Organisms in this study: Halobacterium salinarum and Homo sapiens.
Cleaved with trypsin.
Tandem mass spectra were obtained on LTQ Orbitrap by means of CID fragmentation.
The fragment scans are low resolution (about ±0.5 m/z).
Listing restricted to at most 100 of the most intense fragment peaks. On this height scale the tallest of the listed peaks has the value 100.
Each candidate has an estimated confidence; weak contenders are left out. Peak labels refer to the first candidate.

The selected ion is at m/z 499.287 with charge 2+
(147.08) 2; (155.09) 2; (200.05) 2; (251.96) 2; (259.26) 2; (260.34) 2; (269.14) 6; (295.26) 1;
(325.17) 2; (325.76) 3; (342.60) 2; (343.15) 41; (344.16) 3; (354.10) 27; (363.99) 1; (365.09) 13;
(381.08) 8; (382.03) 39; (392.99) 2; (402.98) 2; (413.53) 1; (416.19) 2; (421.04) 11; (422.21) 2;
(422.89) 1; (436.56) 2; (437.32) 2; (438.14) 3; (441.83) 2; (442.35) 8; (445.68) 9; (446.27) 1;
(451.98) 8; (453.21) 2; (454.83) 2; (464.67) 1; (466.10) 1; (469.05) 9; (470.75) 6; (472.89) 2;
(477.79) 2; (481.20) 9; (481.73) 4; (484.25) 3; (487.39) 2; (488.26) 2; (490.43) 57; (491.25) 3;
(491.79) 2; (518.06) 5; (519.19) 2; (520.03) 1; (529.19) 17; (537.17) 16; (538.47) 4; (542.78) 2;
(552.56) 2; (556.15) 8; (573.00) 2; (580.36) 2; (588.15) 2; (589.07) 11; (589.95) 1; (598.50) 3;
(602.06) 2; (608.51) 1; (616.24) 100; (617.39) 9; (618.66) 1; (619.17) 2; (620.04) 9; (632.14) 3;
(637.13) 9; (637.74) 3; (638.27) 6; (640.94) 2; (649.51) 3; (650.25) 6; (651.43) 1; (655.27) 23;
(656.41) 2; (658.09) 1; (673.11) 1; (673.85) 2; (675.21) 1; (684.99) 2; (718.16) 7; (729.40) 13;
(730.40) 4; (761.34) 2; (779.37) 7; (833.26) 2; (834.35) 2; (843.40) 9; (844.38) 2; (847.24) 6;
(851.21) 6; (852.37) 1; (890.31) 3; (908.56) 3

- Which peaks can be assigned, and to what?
  y3+ +PVK 343.15
y4+ +V 442.35
y5+ +S 529.19
y6+ +S 616.24
y7+ +I 729.40
y8+ +N 843.40
y9++ +P 470.75
b3+ +GPN 269.14
b4+ +I 382.03
b5+ +S 469.05
b6+ +S 556.15
b7+ +V 655.27
b3-NH3+ 251.96
b4-NH3+ 365.09
b9-H2O+ 833.26
a4+ 354.10
parent-H2O++ 490.43
y6+ isotope 617.39
b7+ isotope 656.41
y7+ isotope 730.40
y8+ isotope 844.38

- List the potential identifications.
  GPNISSVPVK
Assignment confidence: 99%

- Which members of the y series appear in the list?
  y3, y4, y5, y6, y7, y8 and y9.

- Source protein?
  Aconitase (can, Q9HMF1, Halobacterium salinarum), residues 458 to 467.

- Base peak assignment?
  It is y6+ at m/z 616.24: the last 6 residues (SSVPVK), charge 1+.

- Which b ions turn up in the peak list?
  b3, b4, b5, b6 and b7.